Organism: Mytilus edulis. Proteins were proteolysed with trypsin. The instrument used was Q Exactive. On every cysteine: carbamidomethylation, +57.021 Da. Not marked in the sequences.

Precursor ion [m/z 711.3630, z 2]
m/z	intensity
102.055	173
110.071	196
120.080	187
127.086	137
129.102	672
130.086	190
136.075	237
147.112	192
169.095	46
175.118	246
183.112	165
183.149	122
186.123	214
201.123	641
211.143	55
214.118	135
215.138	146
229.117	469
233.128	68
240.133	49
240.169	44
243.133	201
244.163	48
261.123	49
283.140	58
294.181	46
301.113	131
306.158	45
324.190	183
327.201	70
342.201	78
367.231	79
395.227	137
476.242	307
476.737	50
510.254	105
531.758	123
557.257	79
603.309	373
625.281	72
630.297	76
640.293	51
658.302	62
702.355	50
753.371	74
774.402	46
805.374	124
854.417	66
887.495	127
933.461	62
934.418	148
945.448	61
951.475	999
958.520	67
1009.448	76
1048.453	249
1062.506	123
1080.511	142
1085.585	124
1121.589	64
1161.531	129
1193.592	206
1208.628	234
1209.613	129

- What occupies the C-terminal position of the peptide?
  It is lysine (K).

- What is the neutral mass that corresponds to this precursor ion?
  The value is 1420.711 Da, the product of (m/z − 1.00728) and 2.

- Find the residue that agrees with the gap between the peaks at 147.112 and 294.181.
  The residue matching the gap of 147.069 is phenylalanine (F), residue mass 147.068.

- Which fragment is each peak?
  y1 147.112, y2 294.181, y3 395.227, y4 510.254, y5 625.281, y6 753.371, y7 854.417, y8 951.475, y8²⁺ 476.242, y9 1080.511, y10 1193.592, b2 229.117, b3 342.201, y1-H2O 129.102, y1-NH3 130.086, y8-H2O 933.461, y9-H2O 1062.506, y9-H2O²⁺ 531.758, b3-H2O 324.190, a1 102.055, a2 201.123, p-H2O²⁺ 702.355, internal-LE-CO 215.138, internal-LE 243.133, internal-PTK 327.201, internal-PTKDD 557.257, internal-PTKDDT 658.302, Imm-F 120.080

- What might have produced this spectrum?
  * EVLEPTKDDTFK	0.99